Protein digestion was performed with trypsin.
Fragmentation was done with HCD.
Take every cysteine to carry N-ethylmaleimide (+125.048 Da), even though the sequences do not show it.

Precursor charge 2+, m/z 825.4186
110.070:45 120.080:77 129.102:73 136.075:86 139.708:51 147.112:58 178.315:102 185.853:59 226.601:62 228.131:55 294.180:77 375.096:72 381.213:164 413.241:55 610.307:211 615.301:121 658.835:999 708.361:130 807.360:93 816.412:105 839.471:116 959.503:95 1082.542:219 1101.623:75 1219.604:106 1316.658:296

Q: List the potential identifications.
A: {"FSVPHDQPTFISFK": 0.99}

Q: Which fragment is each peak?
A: {"147.112": "y1+", "294.180": "y2+", "381.213": "y3+", "839.471": "y7+", "1082.542": "y9+", "1219.604": "y10+", "610.307": "y10++", "1316.658": "y11+", "658.835": "y11++", "708.361": "y12++", "129.102": "y1-H2O+", "816.412": "precursor-H2O++", "110.070": "H immonium", "120.080": "F immonium"}

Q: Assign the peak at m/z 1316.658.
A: For m/z 1316.658, the assignment is y11+: the last 11 residues (PHDQPTFISFK), charge 1+.

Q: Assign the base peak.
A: That peak, m/z 658.835, is y11++: the last 11 residues (PHDQPTFISFK), charge 2+.